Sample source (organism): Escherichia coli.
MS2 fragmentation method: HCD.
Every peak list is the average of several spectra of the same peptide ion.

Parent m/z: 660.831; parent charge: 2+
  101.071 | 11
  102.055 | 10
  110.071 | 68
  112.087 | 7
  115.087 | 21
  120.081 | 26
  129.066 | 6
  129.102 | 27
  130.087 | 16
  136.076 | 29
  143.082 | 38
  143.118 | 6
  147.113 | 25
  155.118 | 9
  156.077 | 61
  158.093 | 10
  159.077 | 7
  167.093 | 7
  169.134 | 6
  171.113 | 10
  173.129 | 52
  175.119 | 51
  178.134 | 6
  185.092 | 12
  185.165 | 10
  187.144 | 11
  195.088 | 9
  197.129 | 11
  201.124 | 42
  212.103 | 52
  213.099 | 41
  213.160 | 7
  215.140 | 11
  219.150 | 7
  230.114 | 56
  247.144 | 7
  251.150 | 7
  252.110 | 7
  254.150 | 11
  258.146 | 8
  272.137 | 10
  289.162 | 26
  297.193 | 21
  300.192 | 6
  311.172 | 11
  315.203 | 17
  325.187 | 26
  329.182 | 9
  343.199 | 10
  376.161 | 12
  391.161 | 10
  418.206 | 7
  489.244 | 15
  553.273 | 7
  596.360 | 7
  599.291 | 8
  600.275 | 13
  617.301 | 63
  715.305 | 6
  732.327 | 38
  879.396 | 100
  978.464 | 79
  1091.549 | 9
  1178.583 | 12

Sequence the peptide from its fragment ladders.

Precursor at m/z 660.831 and 2+, hence neutral mass 1319.647 Da.

y ions: C-terminus first, starting mass water plus a proton (19.018):
y1 175.119: +156.101 = R
y2 289.162: +114.043 = N
y3 418.206: +129.044 = E
y4 489.244: +71.038 = A
y5 617.301: +128.057 = Q
y6 732.327: +115.026 = D
y7 879.396: +147.069 = F
y8 978.464: +99.068 = V
y9 1091.549: +113.085 = L/I
y10 1178.583: +87.034 = S
How far from the last y ion to MH+? 142.07 = perhaps A + A

Take a proton (1.007) as the start and read the b series from the N-terminus:
b2 143.082: +142.075 = perhaps A + A
b3 230.114: +87.032 = S
b4 343.199: +113.085 = L/I

That gives <gap 142.075>SLVFDQAENR; these steps do not settle the rest. Leu and Ile weigh the same, so both are written L.

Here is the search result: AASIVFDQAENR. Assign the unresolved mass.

AA weighs 142.074, for the gap of 142.075.
Calculated mass 1319.647 Da; observed 1319.647 Da.

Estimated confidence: 99%
Peak labels:
175.119,y(1)+ +R
289.162,y(2)+ +N
418.206,y(3)+ +E
489.244,y(4)+ +A
617.301,y(5)+ +Q
732.327,y(6)+ +D
879.396,y(7)+ +F
978.464,y(8)+ +V
1091.549,y(9)+ +I
1178.583,y(10)+ +S
143.082,b(2)+ +AA
230.114,b(3)+ +S
343.199,b(4)+ +I
158.093,y(1)-NH3+
272.137,y(2)-NH3+
599.291,y(5)-H2O+
600.275,y(5)-NH3+
715.305,y(6)-NH3+
212.103,b(3)-H2O+
325.187,b(4)-H2O+
115.087,a(2)+
315.203,a(4)+
159.077,int. AS
173.129,int. SI-CO
185.165,int. IV-CO
201.124,int. SI
213.160,int. IV
219.150,int. VF-CO
247.144,int. VF
300.192,int. SIV
391.161,int. FDQ
101.071,Q immonium
102.055,E immonium
112.087,R-NH3 immonium
120.081,F immonium